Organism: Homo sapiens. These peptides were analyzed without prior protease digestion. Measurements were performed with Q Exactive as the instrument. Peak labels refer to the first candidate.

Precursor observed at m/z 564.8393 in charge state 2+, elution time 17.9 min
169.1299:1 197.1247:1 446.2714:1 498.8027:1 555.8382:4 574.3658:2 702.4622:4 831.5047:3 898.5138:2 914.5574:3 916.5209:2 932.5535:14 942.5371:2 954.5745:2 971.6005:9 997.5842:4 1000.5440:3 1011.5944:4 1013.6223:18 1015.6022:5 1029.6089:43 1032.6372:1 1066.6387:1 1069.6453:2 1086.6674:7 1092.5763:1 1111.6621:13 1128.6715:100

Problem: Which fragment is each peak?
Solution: y4 446.2714, y5 574.3658, y6 702.4622, y7 831.5047, y8 932.5535, y9 1029.6089, b2 197.1247, b9 997.5842, y9-H2O 1011.5944, p-H2O^2 555.8382, p 1128.6715

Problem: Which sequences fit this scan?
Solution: VPTEKKRSAL
Confidence in the match: 99%
Close rivals: n/a

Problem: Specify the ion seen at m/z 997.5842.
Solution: The signal at m/z 997.5842 is annotated b9: the first 9 residues (VPTEKKRSA), charge 1+.